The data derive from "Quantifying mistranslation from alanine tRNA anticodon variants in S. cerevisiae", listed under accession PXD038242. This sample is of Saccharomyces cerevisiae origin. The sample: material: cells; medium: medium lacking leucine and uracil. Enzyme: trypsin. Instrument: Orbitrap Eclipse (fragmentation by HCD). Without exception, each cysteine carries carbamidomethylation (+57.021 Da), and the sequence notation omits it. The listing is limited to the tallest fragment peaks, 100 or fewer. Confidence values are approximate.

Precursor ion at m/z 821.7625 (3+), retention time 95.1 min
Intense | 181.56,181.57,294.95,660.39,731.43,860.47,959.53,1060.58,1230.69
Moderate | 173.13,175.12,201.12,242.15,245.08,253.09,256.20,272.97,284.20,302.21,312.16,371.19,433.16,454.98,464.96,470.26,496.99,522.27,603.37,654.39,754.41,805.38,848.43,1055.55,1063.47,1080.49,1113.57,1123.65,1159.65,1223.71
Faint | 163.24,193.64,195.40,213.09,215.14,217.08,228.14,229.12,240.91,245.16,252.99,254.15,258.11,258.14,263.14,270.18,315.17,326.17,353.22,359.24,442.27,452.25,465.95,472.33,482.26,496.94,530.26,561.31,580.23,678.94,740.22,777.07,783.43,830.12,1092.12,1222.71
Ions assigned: 175.12 [y(1) +R], 359.24 [y(3) +AL], 472.33 [y(4) +I], 603.37 [y(5) +M], 660.39 [y(6) +G], 731.43 [y(7) +A], 860.47 [y(8) +E], 959.53 [y(9) +V], 1060.58 [y(10) +T], 1159.65 [y(11) +V], 1230.69 [y(12) +A], 433.16 [b(4)], 580.23 [b(5) +F], 1063.47 [b(10)], 258.11 [int(EAG)], 442.27 [int(K(ac)AVT)]
Best hit: STDEFNGAQLK(ac)AVTVEAGMIALR [secure]
Molecular formula: C106H175N29O36S
Theoretical neutral mass: 2462.2475 Da
Precursor mass error: +7.4 ppm
Share of listed intensity explained: 35%
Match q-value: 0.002
Organism: Saccharomyces cerevisiae
Neutral mass: 2462.266 Da